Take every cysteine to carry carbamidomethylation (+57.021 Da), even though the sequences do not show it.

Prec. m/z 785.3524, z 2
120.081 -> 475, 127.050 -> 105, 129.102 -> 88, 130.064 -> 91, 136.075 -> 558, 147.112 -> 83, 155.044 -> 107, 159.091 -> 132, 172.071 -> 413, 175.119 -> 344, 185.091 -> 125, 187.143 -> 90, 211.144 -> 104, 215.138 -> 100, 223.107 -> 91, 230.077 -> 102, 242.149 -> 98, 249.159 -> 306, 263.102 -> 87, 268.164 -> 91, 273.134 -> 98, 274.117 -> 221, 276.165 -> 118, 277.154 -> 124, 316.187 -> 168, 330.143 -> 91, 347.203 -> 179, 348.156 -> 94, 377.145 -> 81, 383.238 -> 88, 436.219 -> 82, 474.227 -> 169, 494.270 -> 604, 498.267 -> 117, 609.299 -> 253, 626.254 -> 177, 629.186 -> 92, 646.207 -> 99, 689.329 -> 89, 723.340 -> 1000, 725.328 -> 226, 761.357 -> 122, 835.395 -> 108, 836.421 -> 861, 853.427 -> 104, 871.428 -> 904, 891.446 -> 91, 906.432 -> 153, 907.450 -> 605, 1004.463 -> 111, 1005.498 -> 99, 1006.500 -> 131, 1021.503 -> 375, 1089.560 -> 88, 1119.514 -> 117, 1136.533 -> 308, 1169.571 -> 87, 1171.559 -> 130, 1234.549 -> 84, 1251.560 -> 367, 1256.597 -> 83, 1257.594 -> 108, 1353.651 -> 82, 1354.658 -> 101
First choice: GNFDDNAINDFATR
Conf.: very strong, 99%
Modifications: none; Molecular formula: C66H96N20O25; Monoisotopic mass: 1568.6855 Da; Precursor mass error: +3.0 ppm; Bond coverage: 11 of 13; Organism: Homo sapiens; Neutral mass: 1568.690 Da; Stretches of unproven order: G1-N2, N6-A7
Assigned peaks: 120.081 imm F; 155.044 b2-NH3; 172.071 b2; 175.119 y1; 230.077 int. DN; 263.102 int. FD; 276.165 y2; 347.203 y3; 377.145 int. NFD; 494.270 y4; 609.299 y5; 646.207 b6-NH3; 723.340 y6; 836.421 y7; 1021.503 y9; 1119.514 y10-NH3; 1136.533 y10; 1251.560 y11

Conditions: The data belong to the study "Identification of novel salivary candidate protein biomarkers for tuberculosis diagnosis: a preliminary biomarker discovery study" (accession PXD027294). The biological material was derived from Homo sapiens. Experimental condition: material: saliva. Enzyme: trypsin. Tandem mass spectra were obtained on Q Exactive by means of HCD fragmentation.